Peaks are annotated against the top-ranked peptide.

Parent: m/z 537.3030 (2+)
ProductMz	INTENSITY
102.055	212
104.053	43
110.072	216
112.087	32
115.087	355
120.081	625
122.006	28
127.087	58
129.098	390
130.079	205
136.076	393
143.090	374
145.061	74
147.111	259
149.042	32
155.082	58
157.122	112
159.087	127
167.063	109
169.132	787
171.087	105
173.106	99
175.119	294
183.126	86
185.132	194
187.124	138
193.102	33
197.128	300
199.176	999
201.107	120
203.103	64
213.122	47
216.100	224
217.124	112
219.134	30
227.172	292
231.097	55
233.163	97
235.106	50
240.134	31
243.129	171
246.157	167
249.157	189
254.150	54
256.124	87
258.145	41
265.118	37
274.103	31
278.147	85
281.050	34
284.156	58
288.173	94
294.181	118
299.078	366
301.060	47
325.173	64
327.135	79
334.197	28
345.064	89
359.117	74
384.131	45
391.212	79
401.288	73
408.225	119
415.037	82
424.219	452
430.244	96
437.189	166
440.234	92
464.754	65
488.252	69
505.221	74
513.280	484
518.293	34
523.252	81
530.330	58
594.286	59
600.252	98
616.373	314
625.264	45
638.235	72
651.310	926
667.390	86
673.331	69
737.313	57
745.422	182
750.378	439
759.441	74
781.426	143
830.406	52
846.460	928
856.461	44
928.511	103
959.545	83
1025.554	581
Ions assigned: 147.11 y_1 | 294.18 y_2 | 408.23 y_3 | 523.25 y_4 | 594.29 y_5 | 651.31 y_6 | 750.38 y_7 | 424.22 y_8++ | 227.17 b_2 | 830.41 y_8-NH3 | 254.15 internal-PVG | 120.08 immonium F
Peptide: ILPVGADNFK
Estimated probability: 99%
Alternatives: n/a
Calculated mass: 1072.5917 Da
Precursor mass error: -0.2 ppm
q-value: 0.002
Neutral mass: 1072.591 Da

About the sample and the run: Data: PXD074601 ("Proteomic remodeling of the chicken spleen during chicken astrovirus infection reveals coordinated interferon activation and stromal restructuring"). Sample species: Gallus gallus. The sample: strain: specific-pathogen-free White Leghorn; material: spleen; time: 4 days post-infection. Proteins were subjected to digestion with trypsin. Instrument = Q Exactive.